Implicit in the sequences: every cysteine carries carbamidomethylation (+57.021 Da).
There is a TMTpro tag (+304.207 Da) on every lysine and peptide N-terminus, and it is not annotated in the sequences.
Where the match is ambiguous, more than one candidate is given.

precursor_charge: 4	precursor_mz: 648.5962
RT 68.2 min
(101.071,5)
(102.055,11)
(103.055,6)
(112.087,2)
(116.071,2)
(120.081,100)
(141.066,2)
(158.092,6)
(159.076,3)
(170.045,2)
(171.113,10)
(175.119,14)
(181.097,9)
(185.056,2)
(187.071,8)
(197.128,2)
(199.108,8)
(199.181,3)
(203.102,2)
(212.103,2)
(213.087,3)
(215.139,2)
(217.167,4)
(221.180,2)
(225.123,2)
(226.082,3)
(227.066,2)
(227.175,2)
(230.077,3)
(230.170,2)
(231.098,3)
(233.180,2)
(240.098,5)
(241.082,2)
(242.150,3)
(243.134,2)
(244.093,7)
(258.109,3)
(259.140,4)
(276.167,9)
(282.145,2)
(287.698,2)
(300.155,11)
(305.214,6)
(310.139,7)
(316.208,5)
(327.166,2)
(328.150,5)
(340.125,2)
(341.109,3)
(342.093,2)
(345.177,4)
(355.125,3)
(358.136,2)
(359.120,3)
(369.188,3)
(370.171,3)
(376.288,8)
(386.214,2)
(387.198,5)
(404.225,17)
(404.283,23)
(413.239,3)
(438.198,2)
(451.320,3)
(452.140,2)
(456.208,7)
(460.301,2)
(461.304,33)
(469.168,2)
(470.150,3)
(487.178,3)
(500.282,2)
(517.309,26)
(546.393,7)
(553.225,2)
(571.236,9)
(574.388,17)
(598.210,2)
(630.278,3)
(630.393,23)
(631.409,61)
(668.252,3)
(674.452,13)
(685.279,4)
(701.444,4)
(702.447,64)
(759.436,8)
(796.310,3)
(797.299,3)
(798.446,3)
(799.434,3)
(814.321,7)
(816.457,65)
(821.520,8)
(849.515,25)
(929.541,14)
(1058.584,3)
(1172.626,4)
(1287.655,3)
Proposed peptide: VGIGAFPTEQDNEIGELLQTR
Confidence: 99%
Mods: only the fixed ones; Elemental formula: C107[13C]7H184N28[15N]2O38; Explained intensity: 88%; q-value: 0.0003; From protein: Adenylosuccinate synthetase isozyme 2 (ADSS2, P30520); Protein positions: 304-324; Protein's organism: Homo sapiens
Ions assigned: Imm-F at 120.081; y7 at 816.457; b5 at 702.447; b4 at 631.409; b2 at 461.304; y4 at 517.309; b6 at 849.515; y5 at 630.393; b1 at 404.283; b3 at 574.388; y3 at 404.225; y1 at 175.119; y8 at 929.541; a5 at 674.452; internal EIG at 300.155; Imm-E at 102.055; internal GI at 171.113; internal PT-H2O at 181.097; y2 at 276.167; internal PTEQD at 571.236; a6 at 821.520; internal GE at 187.071; y6 at 759.436; internal PT at 199.108; a1 at 376.288; internal PTEQ at 456.208; internal PTE-H2O at 310.139; a3 at 546.393; internal QD at 244.093; tag ion at 305.214; y1-NH3 at 158.092; Imm-Q at 101.071; internal PTE at 328.150; y3-NH3 at 387.198; internal EQ-H2O at 240.098; y10 at 1172.626; y2-NH3 at 259.140; internal PTEQDN at 685.279; y11 at 1287.655; y9 at 1058.584; internal DNE-H2O at 341.109; internal LQ at 242.150; internal DNE at 359.120; internal DN at 230.077; internal EQDN at 487.178; internal IGEL at 413.239; y7-H2O at 798.446; y7-NH3 at 799.434; internal TE at 231.098; internal TE-H2O at 213.087; internal EQ at 258.109; internal LL-CO at 199.181; internal GE-CO at 159.076; y4-NH3 at 500.282; internal EI-CO at 215.139; internal QDN at 358.136; y3-H2O at 386.214; internal LL at 227.175; internal EIG-H2O at 282.145; Imm-R-NH3 at 112.087; internal EI at 243.134; internal EI-H2O at 225.123; internal TE-CO at 203.102

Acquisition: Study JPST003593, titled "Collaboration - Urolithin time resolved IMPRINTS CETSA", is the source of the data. In terms of species, the sample is from Homo sapiens. The sample: strain: HEK293; material: cells; fraction: 8. The digestion used trypsin. Instrument: Q Exactive (fragmentation by HCD).